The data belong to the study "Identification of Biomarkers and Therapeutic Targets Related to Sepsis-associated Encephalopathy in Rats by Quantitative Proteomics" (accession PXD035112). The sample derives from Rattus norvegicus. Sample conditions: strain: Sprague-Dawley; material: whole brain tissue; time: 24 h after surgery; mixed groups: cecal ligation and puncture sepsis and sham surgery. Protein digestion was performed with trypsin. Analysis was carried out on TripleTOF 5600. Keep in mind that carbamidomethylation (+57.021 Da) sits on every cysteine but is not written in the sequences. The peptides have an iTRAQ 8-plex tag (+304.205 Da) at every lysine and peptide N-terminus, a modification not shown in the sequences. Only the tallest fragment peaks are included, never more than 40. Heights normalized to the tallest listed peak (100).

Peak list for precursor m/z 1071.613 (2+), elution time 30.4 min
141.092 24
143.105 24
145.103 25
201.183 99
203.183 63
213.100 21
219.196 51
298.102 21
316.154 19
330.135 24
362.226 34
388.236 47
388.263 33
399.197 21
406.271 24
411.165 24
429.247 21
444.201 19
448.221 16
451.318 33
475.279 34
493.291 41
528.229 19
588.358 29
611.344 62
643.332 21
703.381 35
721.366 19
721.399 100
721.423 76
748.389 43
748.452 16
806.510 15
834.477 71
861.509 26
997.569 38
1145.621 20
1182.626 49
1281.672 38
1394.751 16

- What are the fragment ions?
  451.318	y1 +K
611.344	y2 +C
1145.621	y7
493.291	b2 +TS
721.399	b4 +LD
834.477	b5 +L
1182.626	b8 +YAN
475.279	b2-18
588.358	b3-18
703.381	b4-18

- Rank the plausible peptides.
  TSLDLYANVIHCK (0.99)

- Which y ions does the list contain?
  y1, y2 and y7.

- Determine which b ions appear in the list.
  b2, b4, b5 and b8.

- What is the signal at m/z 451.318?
  The peak at m/z 451.318 is y1: the last residue (K), charge 1+.